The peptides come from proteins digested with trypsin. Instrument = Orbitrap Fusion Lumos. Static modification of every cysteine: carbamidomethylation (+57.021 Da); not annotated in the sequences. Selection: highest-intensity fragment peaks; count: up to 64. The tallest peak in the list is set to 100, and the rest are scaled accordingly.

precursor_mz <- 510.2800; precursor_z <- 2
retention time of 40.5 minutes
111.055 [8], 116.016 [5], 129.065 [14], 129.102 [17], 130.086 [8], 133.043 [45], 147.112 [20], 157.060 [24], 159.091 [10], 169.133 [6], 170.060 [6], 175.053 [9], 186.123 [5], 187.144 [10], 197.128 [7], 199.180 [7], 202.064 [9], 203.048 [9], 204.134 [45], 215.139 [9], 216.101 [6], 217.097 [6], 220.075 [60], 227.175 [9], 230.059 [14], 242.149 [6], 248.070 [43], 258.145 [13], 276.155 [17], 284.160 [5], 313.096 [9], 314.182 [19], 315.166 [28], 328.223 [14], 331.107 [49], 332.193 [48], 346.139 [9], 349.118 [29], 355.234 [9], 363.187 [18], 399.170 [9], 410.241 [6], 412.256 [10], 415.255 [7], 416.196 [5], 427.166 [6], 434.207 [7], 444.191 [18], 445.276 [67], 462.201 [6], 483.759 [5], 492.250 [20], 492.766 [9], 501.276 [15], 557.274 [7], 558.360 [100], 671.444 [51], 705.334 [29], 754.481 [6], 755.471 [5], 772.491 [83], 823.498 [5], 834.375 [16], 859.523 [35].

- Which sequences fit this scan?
  CSTILLQGK (almost certain, 99%)

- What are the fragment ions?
  147.11 (y1); 204.13 (y2); 332.19 (y3); 445.28 (y4); 558.36 (y5); 671.44 (y6); 772.49 (y7); 859.52 (y8); 248.07 (b2); 349.12 (b3); 462.20 (b4); 129.10 (y1-18); 130.09 (y1-17); 186.12 (y2-18); 314.18 (y3-18); 315.17 (y3-17); 754.48 (y7-18); 755.47 (y7-17); 230.06 (b2-18); 331.11 (b3-18); 444.19 (b4-18); 557.27 (b5-18); 133.04 (a1); 220.08 (a2); 434.21 (a4); 501.28 (precursor-18^2); 187.14 (internal-TI-28); 197.13 (internal-TI-18); 199.18 (internal-IL-28); 215.14 (internal-TI); 227.18 (internal-IL); 242.15 (internal-LQ); 328.22 (internal-TIL); 355.23 (internal-LLQ); 412.26 (internal-LLQG); 415.26 (internal-STIL)

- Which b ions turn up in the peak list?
  b2, b3 and b4.

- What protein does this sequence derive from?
  Sodium/potassium-transporting ATPase subunit alpha-3 (ATP1A3, P13637), residues 508 to 516.